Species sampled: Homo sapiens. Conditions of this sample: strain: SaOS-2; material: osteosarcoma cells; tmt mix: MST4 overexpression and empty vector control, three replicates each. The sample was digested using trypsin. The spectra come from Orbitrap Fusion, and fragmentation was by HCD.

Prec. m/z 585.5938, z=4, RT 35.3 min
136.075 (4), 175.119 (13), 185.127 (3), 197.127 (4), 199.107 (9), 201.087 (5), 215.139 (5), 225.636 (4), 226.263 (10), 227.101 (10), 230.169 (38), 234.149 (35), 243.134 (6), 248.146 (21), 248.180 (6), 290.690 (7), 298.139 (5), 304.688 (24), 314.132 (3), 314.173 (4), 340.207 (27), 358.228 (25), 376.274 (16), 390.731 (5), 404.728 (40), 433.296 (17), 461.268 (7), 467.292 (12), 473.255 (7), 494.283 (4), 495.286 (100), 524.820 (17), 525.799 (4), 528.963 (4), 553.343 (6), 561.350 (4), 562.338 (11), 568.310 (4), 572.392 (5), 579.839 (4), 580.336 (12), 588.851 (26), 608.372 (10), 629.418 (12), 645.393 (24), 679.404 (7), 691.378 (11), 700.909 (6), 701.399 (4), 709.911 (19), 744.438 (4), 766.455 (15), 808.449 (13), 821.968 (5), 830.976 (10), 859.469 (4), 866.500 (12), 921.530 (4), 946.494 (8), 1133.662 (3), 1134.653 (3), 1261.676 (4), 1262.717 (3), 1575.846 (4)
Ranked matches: {"[TMT6plex]-QHIAELEIQK[TMT6plex]EEGK[TMT6plex]": "99%"}
Formula: C95[13C]12H178N23[15N]3O31; Calculated mass: 2338.3465 Da; Intensity explained: 73%; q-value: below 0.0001; Protein: Ecotropic viral integration site 5 protein homolog (EVI5, O60447); Residues: 666-679; Neutral mass: 2338.346 Da; Order taken from the database: none
Marked peaks: y1 (376.274) | y2 (433.296) | y3 (562.338) | y4 (691.378) | y5++ (524.820) | y6++ (588.851) | y7++ (645.393) | y8++ (709.911) | y9++ (766.455) | y10++ (830.976) | y11++ (866.500) | b1 (358.228) | b2 (495.286) | b2++ (248.146) | b3 (608.372) | b3++ (304.688) | b4 (679.404) | b4++ (340.207) | b5 (808.449) | b5++ (404.728) | b6 (921.530) | b6++ (461.268) | y6-NH3++ (580.336) | y8-H2O++ (700.909) | y8-NH3++ (701.399) | y10-H2O++ (821.968) | a2 (467.292) | int. IA (185.127) | int. AE (201.087) | int. EL-CO (215.139) | int. EL (243.134) | cleaved tag (230.169)